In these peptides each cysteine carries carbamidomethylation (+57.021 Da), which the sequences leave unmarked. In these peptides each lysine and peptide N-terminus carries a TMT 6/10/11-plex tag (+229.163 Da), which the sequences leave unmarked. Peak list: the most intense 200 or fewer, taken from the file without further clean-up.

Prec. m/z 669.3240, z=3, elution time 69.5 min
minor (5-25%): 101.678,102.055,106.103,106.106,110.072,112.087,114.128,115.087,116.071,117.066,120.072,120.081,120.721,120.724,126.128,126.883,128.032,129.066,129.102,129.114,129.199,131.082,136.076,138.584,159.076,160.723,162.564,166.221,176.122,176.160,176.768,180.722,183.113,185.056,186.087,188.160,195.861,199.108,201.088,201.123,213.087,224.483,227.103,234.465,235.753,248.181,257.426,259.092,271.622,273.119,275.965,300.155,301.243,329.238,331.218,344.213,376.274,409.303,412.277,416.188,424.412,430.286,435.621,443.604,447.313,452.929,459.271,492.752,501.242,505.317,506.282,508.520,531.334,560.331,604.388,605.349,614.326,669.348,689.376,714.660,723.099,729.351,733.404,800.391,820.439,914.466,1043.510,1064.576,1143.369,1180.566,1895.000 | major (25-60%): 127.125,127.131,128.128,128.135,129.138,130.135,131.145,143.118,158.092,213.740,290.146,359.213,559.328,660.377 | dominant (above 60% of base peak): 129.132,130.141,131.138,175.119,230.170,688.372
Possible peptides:
1. VTEEPEEVADLQM[+15.9949]DR: 99%
Molecular formula: C80[13C]4H137N20[15N]O33S
Calculated monoisotopic mass: 2004.9513 Da
Intensity explained: 61%
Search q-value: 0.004
Precursor neutral mass: 2004.950 Da
Residues whose order the peaks leave open: P5-E6, V8-M13
Ions assigned:
  102.06 imm(E)
  112.09 imm(R-NH3)
  126.13 reporter
  127.13 reporter
  127.13 reporter
  128.13 reporter
  128.14 reporter
  129.11 imm(R)
  129.13 reporter
  129.14 reporter
  130.14 reporter
  130.14 reporter
  131.14 reporter
  131.15 reporter
  158.09 y1-NH3+
  175.12 y1+
  176.12 y1+ isotope
  230.17 whole tag
  273.12 y2-NH3+
  290.15 y2+
  300.16 internal EVA
  301.24 a1+
  329.24 b1+
  412.28 b2-H2O+
  430.29 b2+
  501.24 y4-CH4SO+
  531.33 a3+
  559.33 b3+
  560.33 b3+ isotope
  614.33 y5-CH4SO+
  660.38 a4+
  688.37 b4+
  689.38 b4+ isotope
  729.35 y6-CH4SO+
  800.39 y7-CH4SO+
  914.47 b6+
  1043.51 b7+

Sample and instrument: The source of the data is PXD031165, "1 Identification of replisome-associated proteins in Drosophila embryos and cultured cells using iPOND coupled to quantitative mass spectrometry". Material from Drosophila melanogaster was analysed. Conditions of this sample: material: whole embryos; time: 3-5 h after egg laying (post-MZT); extract: iPOND streptavidin pull-down of EdU-labelled nascent chromatin; multiplexed conditions: EdU pulse and thymidine chase replicates. The proteins underwent trypsin digestion. Fragmentation: HCD.